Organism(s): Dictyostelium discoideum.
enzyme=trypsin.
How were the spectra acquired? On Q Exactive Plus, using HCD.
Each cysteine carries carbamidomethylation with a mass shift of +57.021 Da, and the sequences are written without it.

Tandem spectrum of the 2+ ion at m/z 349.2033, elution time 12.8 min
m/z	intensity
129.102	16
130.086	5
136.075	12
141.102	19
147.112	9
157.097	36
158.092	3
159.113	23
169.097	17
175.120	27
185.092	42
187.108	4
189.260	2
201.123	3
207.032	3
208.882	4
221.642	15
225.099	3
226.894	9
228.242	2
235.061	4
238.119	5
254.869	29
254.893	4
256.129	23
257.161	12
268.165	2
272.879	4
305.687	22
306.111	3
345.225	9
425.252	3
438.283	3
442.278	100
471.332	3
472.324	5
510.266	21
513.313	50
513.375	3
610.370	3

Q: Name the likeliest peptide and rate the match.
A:
- SPAPAVR	99%

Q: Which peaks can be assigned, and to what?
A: int PA-CO = 141.102; a2 = 157.097; y1-NH3 = 158.092; int PA = 169.097; y1 = 175.120; b2 = 185.092; y4^2+ = 221.642; b3-H2O = 238.119; b3 = 256.129; y5^2+ = 257.161; int PAV = 268.165; y6^2+ = 305.687; y3 = 345.225; y4-NH3 = 425.252; y4 = 442.278; y5 = 513.313; y6 = 610.370